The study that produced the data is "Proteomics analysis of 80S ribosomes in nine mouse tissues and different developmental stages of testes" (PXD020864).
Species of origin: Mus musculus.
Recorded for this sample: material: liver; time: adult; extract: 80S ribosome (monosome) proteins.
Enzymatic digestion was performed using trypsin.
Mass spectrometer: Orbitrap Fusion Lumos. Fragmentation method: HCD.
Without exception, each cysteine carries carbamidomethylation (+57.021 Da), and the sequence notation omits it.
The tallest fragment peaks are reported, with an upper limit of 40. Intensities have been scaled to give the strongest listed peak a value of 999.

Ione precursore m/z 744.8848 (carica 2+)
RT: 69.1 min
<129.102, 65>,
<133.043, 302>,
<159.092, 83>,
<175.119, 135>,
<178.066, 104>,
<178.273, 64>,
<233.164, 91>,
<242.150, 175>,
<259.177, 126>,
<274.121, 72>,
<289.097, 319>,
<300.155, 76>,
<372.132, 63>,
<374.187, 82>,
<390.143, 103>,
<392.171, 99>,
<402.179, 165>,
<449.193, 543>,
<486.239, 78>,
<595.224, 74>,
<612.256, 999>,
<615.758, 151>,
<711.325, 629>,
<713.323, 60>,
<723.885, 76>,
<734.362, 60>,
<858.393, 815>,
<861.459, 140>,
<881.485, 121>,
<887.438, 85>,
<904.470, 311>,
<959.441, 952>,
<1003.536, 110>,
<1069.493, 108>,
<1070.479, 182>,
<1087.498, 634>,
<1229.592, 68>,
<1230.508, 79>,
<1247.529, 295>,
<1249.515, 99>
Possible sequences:
#1 LGEWVGLCK(carb)IDR | 0.40
Peaks accounted for: 175.119 is y1 +R, 734.362 is y5, 904.470 is y7 +GL, 1003.536 is y8 +V, 300.155 is b3 +LGE, 486.239 is b4 +W, 887.438 is y7-NH3, 133.043 is C(cam) immonium, 159.092 is W immonium